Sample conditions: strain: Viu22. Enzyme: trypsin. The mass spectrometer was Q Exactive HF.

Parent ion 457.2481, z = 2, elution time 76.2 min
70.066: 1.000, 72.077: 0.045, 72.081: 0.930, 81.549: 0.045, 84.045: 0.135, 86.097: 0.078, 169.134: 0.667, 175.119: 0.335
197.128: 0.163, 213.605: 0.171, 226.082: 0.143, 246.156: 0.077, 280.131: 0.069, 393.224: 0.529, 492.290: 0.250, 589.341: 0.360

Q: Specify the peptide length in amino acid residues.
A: It has 8 residues.

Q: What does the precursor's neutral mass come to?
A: By the relation M = (m/z − 1.00728) × 2, M is 912.482 Da.

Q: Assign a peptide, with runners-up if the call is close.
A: {"[Gln->pyro-Glu]-QNVPVFAR": 0.99}

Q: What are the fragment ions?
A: 70.066: imm(P), 72.081: imm(V), 84.045: a1, 169.134: VP-28 internal, 175.119: y1, 197.128: VP internal, 226.082: b2, 246.156: y2, 393.224: y3, 492.290: y4, 589.341: y5

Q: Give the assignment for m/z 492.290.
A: The peak at m/z 492.290 belongs to y4, i.e. the last 4 residues (VFAR), charge 1+.

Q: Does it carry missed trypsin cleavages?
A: Zero missed sites.

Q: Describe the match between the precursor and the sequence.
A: The mass error is -0.1 ppm, as the calculated m/z is 457.2482.